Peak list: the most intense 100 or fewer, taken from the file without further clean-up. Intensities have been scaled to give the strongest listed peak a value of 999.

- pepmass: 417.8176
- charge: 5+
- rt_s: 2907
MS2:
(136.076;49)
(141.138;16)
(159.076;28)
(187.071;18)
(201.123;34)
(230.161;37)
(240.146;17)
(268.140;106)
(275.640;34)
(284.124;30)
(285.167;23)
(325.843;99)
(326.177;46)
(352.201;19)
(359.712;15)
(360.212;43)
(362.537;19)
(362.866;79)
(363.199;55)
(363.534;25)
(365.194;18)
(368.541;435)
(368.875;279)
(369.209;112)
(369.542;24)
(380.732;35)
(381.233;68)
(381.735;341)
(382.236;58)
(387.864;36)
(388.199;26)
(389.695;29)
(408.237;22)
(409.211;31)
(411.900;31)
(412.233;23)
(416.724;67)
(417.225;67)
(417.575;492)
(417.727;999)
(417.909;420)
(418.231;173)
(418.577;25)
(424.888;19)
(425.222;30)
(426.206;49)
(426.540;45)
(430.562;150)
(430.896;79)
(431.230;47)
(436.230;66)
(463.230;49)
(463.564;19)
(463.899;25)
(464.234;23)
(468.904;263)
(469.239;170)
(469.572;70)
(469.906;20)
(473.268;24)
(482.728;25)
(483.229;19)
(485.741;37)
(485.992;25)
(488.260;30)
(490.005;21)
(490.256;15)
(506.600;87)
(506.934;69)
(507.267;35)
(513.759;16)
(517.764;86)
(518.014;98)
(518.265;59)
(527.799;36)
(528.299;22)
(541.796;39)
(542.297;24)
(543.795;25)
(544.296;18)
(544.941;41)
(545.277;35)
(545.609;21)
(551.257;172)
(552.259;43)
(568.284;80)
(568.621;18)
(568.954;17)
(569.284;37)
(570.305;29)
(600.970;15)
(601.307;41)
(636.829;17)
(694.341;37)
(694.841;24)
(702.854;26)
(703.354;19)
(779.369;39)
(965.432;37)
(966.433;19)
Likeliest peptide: QRPADIDADVREMERRK
Certainty: 90%
Other possibilities: none in contention
Mods: none; Elemental formula: C84H145N31O29S; Monoisotopic mass: 2084.0545 Da; Precursor mass error: -1.4 ppm; Matched intensity: 41%; Bonds covered: 7 of 16; Protein: Protein hu-li tai shao isoform X1 (LOC113496708, A0A7E5VTZ6); Residues: 26-42; Species: Trichoplusia ni
Fragment matches: {"159.076": "internal-AD-CO", "187.071": "internal-AD", "230.161": "y3^2", "268.140": "b2-NH3", "275.640": "b5-H2O^2", "284.124": "internal-PAD", "285.167": "b2", "365.194": "b3-NH3", "368.541": "y8^3", "368.875": "y8^3 iso1", "369.209": "y8^3 iso2", "369.542": "y8^3 iso3", "389.695": "b7-H2O^2", "430.562": "y10^3", "430.896": "y10^3 iso1", "431.230": "y10^3 iso2", "436.230": "b4-NH3", "468.904": "y11^3", "469.239": "y11^3 iso1", "469.572": "y11^3 iso2", "469.906": "y11^3 iso3", "482.728": "b9-H2O^2", "483.229": "b9-H2O^2 iso1", "506.600": "y12^3", "506.934": "y12^3 iso1", "507.267": "y12^3 iso2", "543.795": "y8-NH3^2", "544.296": "y8-NH3^2 iso1", "544.941": "y13^3", "545.277": "y13^3 iso1", "545.609": "y13^3 iso2", "551.257": "b5-NH3", "552.259": "b5-NH3 iso1", "568.284": "b5", "569.284": "b5 iso1", "600.970": "y15^3", "601.307": "y9-NH3^2", "636.829": "y10-NH3^2", "694.341": "y11-NH3^2", "694.841": "y11-NH3^2 iso1", "702.854": "y11^2", "703.354": "y11^2 iso1", "779.369": "b7-NH3", "965.432": "b9-NH3", "966.433": "b9-NH3 iso1"}

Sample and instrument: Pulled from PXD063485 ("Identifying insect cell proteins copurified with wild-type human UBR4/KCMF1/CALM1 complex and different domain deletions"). The analysed material came from Trichoplusia ni. Sample details: strain: High Five cells; material: purified recombinant human UBR4/KCMF1/CALM1 complex with copurified insect proteins; extract: HisTrap affinity and size-exclusion purification. Proteolytic enzyme: trypsin. Fragmentation by HCD; spectra measured on Orbitrap Exploris 480.